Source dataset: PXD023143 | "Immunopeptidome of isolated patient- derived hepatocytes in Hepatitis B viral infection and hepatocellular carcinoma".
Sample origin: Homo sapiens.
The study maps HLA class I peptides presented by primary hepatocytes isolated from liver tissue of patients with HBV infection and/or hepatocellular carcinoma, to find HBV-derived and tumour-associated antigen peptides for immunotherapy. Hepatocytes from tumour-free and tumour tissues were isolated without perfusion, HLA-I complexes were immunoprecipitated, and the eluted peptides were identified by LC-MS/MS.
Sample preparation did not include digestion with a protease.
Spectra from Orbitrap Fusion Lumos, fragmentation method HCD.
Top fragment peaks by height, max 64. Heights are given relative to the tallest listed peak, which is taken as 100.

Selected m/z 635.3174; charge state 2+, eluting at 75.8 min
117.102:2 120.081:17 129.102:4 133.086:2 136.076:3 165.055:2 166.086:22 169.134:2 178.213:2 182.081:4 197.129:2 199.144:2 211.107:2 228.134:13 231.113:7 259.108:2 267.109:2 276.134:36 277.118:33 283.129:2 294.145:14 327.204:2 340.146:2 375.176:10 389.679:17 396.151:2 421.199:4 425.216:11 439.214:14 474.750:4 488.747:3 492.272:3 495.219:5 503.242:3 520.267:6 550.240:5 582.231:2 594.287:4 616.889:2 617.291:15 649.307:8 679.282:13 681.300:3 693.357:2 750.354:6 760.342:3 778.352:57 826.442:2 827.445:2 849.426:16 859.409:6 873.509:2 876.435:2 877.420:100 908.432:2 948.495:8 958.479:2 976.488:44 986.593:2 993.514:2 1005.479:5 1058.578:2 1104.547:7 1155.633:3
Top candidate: VPWHEEVVQF (confidence 0.99)
PTMs: none | Matched intensity: 81% | Bonds covered: 7 of 9 | Precursor neutral mass: 1268.620 Da | Order not fixed by the main ion series: V1-P2, W3-H4
Peak assignments:
117.102 2 ?
120.081 17 imm F
129.102 4 ?
133.086 2 ?
136.076 3 ?
165.055 2 ?
166.086 22 y1+
169.134 2 a2+
178.213 2 ?
182.081 4 ?
197.129 2 b2+
199.144 2 internal-VV
211.107 2 ?
228.134 13 internal-VQ
231.113 7 ?
259.108 2 ?
267.109 2 internal-HE
276.134 36 y2-H2O+
277.118 33 y2-NH3+
283.129 2 ?
294.145 14 y2+
327.204 2 internal-VVQ
340.146 2 ?
375.176 10 ?
389.679 17 b6++
396.151 2 internal-HEE
421.199 4 internal-PWH
425.216 11 ?
439.214 14 b7++
474.750 4 ?
488.747 3 b8++
492.272 3 a4+
495.219 5 internal-HEEV
503.242 3 ?
520.267 6 b4+
550.240 5 internal-PWHE
582.231 2 internal-WHEE
594.287 4 ?
616.889 2 ?
617.291 15 ?
649.307 8 b5+
679.282 13 internal-PWHEE
681.300 3 ?
693.357 2 ?
750.354 6 a6+
760.342 3 b6-H2O+
778.352 57 b6+
826.442 2 ?
827.445 2 ?
849.426 16 a7+
859.409 6 b7-H2O+
873.509 2 ?
876.435 2 ?
877.420 100 b7+
908.432 2 ?
948.495 8 a8+
958.479 2 b8-H2O+
976.488 44 b8+
986.593 2 ?
993.514 2 ?
1005.479 5 ?
1058.578 2 ?
1104.547 7 b9+
1155.633 3 ?